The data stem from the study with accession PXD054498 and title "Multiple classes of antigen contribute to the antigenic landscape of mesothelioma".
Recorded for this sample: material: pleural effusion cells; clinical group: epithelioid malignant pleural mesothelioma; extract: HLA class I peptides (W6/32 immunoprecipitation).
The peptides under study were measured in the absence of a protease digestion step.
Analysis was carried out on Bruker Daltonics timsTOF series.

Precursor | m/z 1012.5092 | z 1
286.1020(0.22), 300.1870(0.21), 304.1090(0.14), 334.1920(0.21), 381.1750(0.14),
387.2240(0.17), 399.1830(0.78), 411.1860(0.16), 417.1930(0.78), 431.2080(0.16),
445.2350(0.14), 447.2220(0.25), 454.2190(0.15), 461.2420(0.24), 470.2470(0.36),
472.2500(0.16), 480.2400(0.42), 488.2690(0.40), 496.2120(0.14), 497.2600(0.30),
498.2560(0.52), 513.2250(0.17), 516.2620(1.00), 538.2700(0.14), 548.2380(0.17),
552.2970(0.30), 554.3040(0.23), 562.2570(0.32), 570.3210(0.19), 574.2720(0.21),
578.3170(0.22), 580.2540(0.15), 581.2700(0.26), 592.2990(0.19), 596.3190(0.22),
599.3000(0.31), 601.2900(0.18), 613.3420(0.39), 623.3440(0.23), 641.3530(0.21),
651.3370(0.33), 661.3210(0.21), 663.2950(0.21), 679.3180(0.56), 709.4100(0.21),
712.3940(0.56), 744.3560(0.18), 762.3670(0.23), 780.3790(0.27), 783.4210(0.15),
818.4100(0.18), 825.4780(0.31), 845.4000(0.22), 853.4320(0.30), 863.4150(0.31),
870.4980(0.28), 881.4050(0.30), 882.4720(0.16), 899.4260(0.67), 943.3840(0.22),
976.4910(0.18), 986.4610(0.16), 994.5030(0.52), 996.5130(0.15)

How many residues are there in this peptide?
Its length is 9 residues.

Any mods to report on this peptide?
Negative.

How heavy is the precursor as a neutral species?
Subtract 1.00728 from the m/z and multiply the result by 1: 1011.502 Da.

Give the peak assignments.
y3	334.1920
y4	497.2600
y5	596.3190
y6	709.4100
b3	304.1090
b4	417.1930
b5	516.2620
b6	679.3180
b7	780.3790
b8	881.4050
y5-H2O	578.3170
b4-H2O	399.1830
b5-H2O	498.2560
b6-H2O	661.3210
b7-H2O	762.3670
b8-H2O	863.4150
a5	488.2690
parent-H2O	994.5030
int SLV	300.1870

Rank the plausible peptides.
SESLVYTTL, near certain

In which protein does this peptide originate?
Splicing factor 3B subunit 3 (SF3B3, Q15393), residues 1114 to 1122.

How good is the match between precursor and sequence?
Theoretical m/z = 1012.5197, thus error = -10.4 ppm.

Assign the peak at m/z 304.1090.
At m/z 304.1090 the ion is b3, which denotes the first 3 residues (SES), charge 1+.

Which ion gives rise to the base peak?
The peak at m/z 516.2620 comes from b5, that is, the first 5 residues (SESLV), charge 1+.